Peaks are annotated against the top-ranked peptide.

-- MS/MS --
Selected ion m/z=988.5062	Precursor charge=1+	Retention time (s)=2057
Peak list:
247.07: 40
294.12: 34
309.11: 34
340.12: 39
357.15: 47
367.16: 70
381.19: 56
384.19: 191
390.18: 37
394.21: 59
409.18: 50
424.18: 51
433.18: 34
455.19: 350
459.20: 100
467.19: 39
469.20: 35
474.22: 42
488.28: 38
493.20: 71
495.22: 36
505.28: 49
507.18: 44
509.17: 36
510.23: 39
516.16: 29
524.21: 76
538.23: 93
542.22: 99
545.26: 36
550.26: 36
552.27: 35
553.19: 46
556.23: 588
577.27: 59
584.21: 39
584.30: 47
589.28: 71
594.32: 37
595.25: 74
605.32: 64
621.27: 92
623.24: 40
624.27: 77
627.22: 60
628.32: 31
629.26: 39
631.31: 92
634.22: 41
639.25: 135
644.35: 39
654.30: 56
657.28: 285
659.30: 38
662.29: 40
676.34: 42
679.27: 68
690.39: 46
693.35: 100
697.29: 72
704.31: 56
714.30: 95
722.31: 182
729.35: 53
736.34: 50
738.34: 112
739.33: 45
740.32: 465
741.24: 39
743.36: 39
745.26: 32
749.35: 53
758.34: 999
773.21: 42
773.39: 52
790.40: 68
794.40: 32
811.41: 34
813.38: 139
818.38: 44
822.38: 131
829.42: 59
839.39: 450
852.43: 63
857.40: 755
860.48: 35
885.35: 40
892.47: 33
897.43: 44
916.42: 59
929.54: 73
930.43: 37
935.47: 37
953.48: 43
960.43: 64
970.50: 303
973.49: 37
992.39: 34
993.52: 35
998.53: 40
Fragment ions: 605.32: y6; 790.40: y8; 384.19: b4; 556.23: b6; 657.28: b7; 758.34: b8; 857.40: b9; 424.18: b5-NH3; 538.23: b6-H2O; 740.32: b8-H2O; 839.39: b9-H2O; 829.42: a9; 970.50: precursor-H2O; 455.19: int(PNAGD)
ID: TPNAGDTTVL
Conf.: 99%
Mods: none
Elemental formula: C41H69N11O17
Theoretical neutral mass: 987.4873 Da
Share of listed intensity explained: 50%
Cleavages seen: 6 of 9
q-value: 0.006
Protein's organism: Homo sapiens
Observed mass: 987.499 Da
Residues the ladder does not order: T1-P2, N3-A4, G5-D6

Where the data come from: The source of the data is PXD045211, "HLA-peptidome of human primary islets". Organism of origin: Homo sapiens. The sample: material: pancreatic islets; clinical group: non-diabetic donor; treatment: none (untreated); extract: HLA class I-bound peptides (W6/32 immunoprecipitation). The experiment did not involve protease digestion of the sample. Data were collected on timsTOF SCP.